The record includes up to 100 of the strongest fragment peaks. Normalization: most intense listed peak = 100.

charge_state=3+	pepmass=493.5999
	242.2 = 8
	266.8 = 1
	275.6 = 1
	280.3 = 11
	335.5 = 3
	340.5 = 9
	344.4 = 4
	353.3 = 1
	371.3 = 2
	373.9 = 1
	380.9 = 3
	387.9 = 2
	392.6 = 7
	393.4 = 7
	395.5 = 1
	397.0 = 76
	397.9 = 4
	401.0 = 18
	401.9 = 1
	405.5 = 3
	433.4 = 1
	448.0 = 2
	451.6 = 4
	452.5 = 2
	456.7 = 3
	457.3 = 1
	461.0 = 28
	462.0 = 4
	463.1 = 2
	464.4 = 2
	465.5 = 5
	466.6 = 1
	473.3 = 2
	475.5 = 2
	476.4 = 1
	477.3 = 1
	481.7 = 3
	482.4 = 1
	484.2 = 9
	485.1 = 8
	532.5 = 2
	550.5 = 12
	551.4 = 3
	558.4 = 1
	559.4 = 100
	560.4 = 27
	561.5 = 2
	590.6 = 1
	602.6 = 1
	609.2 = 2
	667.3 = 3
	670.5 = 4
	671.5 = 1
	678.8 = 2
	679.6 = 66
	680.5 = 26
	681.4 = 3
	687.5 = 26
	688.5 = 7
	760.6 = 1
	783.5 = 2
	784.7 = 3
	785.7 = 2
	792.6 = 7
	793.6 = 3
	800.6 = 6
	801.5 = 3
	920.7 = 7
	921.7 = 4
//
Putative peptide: HLVTVELQPDAEK 0.99
Modifications: none
Formula: C65H107N17O22
Calculated mass: 1477.7777 Da
Error: +0.1 ppm
Cleavages seen: 4 of 12
Measured neutral mass: 1477.778 Da
Stretches of unproven order: H1-V5, P9-K13
Explained peaks: 280.3 -> y5^2+; 340.5 -> b6^2+; 344.4 -> y6^2+; 397.0 -> b7^2+; 401.0 -> y7^2+; 461.0 -> b8^2+; 465.5 -> y8^2+; 532.5 -> b5-H2O; 550.5 -> b5; 551.4 -> b5 13C; 559.4 -> y5; 560.4 -> y5 13C; 670.5 -> y6-NH3; 671.5 -> y6-NH3 13C; 679.6 -> b6; 680.5 -> b6 13C; 687.5 -> y6; 688.5 -> y6 13C; 792.6 -> b7; 793.6 -> b7 13C; 800.6 -> y7; 801.5 -> y7 13C; 920.7 -> b8; 921.7 -> b8 13C

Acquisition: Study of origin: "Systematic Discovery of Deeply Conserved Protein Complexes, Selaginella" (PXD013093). The origin of the sample is Selaginella moellendorffii. Recorded for this sample: run type: fraction series; material: green tissue; extract: native protein extract, size exclusion chromatography; fraction: SEC fraction 23. Digestion enzyme: trypsin. Mass spectrometer used: Orbitrap Fusion Lumos. MS2 resolution: low (0.5 m/z tolerance).